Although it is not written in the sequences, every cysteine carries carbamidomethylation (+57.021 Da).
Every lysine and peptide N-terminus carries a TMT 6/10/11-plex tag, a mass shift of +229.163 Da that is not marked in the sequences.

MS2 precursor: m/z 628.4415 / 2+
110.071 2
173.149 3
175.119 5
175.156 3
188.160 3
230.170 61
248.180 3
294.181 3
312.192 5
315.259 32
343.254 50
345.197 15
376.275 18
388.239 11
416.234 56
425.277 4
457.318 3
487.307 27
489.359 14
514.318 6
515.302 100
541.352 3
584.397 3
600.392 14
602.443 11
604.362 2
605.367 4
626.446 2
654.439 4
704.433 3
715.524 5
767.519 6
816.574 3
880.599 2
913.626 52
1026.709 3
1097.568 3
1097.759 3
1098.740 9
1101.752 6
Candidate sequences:
  LPTLLLK | leaning, 80%
  IPTIIIK | doubtful, 15%
Precursor neutral mass: 1254.868 Da
Assignments (best match): 230.170: tag ion; 294.181: PTL-H2O internal; 312.192: PTL internal; 315.259: a1; 343.254: b1; 376.275: y1; 425.277: PTLL internal; 457.318: y6++; 489.359: y2; 541.352: b3; 602.443: y3; 626.446: a4; 654.439: b4; 715.524: y4; 767.519: b5; 816.574: y5; 880.599: b6; 913.626: y6

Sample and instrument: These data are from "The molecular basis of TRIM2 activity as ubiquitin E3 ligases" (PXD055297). Species listed for the study: Homo sapiens and Mus musculus. The sample: method: TMT isobaric labelling, high pH reversed-phase fractionation, nanoLC-MS/MS DDA; fraction: fraction 7. Peptides were generated by digestion with trypsin. Fragmentation type: HCD.